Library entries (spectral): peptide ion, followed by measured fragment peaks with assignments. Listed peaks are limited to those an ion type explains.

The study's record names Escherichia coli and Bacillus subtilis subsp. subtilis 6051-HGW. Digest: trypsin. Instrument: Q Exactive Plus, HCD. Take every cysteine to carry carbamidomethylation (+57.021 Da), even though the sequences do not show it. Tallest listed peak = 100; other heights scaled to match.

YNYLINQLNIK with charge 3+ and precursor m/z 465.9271
136.076 63 imm Y
147.113 16 y1
228.133 16 internal IN
260.195 16 y2
261.084 15 b2-NH3
278.113 100 b2
374.244 20 y3
441.176 70 b3
487.330 18 y4
729.430 16 y6
How sure: 99%

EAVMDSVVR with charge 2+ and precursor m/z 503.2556
72.081 99 imm V
84.045 11 imm E-H2O
88.040 2 imm D
102.055 9 a1
104.053 30 imm M
158.092 2 y1-NH3
173.092 38 a2
175.119 33 y1
183.077 23 b2-H2O
201.087 48 b2
219.080 3 internal MD-CO
247.075 9 internal MD
257.161 5 y2-NH3
274.188 8 y2
282.145 26 b3-H2O
300.155 13 b3
346.144 3 internal VMD
353.681 3 y6 2+
356.229 2 y3-NH3
373.255 10 y3
460.288 69 y4
575.315 100 y5
688.341 2 y6-H2O
706.355 79 y6
805.426 16 y7
How sure: 99%

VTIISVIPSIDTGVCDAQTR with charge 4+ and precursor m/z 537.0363
157.097 6 internal GV
167.081 16 internal PS-H2O
173.128 19 a2
175.118 19 y1
183.113 6 b2-H2O
185.092 17 internal PS
187.143 6 internal TI-CO
199.180 4 internal II-CO
201.123 16 b2
215.140 4 internal TI
217.082 4 internal DT
227.176 4 internal II
276.065 8 internal CD
276.167 17 y2
296.198 37 b3-H2O
314.207 8 b3
375.664 17 y6 2+
397.243 4 internal SVIP
404.226 22 y3
413.202 34 internal PSID
427.289 5 b4
475.262 64 y4
496.313 20 b5-H2O
514.251 7 internal PSIDT
571.274 25 internal PSIDTG
590.292 62 y5
595.386 25 b6-H2O
613.392 9 b6
701.326 7 y13-H2O 2+
710.332 22 y13 2+
750.320 100 y6
849.393 6 y7
906.417 26 y8
1007.460 19 y9
1122.480 29 y10
1235.560 7 y11
1322.599 6 y12
How sure: 99%